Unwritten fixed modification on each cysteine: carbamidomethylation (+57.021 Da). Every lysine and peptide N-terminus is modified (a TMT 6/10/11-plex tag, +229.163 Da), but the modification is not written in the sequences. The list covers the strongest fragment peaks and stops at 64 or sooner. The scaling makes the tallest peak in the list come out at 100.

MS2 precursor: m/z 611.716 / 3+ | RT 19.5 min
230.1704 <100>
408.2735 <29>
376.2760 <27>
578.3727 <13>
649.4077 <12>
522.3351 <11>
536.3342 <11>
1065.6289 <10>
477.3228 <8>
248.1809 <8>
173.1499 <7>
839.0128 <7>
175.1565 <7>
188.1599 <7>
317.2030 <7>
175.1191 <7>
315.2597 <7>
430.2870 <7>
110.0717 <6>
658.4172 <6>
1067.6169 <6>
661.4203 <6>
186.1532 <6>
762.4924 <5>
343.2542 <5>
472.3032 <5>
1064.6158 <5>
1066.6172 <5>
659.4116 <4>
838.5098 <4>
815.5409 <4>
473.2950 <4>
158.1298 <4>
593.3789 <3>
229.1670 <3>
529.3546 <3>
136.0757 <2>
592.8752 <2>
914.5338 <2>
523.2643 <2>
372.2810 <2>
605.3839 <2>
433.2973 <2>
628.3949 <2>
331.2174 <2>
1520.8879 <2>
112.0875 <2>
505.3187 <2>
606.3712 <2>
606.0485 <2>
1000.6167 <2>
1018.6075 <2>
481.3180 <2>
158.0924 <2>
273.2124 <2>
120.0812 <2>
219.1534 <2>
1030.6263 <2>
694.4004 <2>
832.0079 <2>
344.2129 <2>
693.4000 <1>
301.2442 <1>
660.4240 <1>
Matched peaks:
230.1704  cleaved tag
315.2597  a1
343.2542  b1
376.2760  y1
408.2735  b3(2+)
472.3032  b4(2+)
477.3228  y2
536.3342  b5(2+)
578.3727  y3
592.8752  b6(2+)
606.0485  p-NH3(3+)
628.3949  b7(2+)
649.4077  y4
762.4924  y5
815.5409  b3
1018.6075  y7
Candidates: {"IKDQQLATTK": "high, 99%"}
Formula: C73[13C]12H148N17[15N]3O23 | Calculated monoisotopic mass: 1832.1340 Da | Explained intensity: 56% | Bond coverage: 8 of 9 | Taxon: Danio rerio | Stretches of unproven order: K2-D3

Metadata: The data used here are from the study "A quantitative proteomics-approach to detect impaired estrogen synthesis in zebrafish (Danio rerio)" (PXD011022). The specimen is from Danio rerio. Experimental condition: material: testis; time: 21 days exposure. Enzyme: trypsin. The instrument used was Q Exactive.